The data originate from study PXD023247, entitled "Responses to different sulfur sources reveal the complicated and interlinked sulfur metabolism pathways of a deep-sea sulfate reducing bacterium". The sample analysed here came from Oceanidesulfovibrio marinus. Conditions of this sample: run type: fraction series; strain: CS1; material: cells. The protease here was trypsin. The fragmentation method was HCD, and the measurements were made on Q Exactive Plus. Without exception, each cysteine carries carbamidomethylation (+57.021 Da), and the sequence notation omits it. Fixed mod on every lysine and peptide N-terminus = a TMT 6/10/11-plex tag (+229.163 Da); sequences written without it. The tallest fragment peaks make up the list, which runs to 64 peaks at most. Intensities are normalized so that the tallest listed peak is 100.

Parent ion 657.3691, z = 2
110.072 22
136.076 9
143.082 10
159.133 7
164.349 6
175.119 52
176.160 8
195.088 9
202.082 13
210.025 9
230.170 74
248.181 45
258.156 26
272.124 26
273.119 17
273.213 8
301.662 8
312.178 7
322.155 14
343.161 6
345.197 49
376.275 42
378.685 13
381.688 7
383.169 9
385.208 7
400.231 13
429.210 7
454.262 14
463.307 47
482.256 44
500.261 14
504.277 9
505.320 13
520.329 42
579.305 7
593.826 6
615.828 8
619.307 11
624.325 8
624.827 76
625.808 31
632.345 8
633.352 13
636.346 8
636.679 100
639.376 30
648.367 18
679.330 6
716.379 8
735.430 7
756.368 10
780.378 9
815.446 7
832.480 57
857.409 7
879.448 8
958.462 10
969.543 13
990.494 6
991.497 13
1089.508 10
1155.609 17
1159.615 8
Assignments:
H immonium	110.072
cleaved tag	230.170
b(1)	345.197
y(1)	376.275
a(2)	454.262
b(2)	482.256
y(2)	505.320
b(3)	579.305
prec-H2O++	648.367
y(4)	735.430
y(5)-NH3	815.446
y(5)	832.480
y(6)	969.543
Proposed peptide: DHPMVEK, firm
Modified residues: only the fixed ones | Elemental formula: C52[13C]8H98N12[15N]2O16S | Monoisotopic mass: 1312.7215 Da | Precursor error: +1.6 ppm | Bonds covered: 5 of 6 | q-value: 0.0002 | Neutral mass: 1312.724 Da | Residues the ladder does not order: M4-V5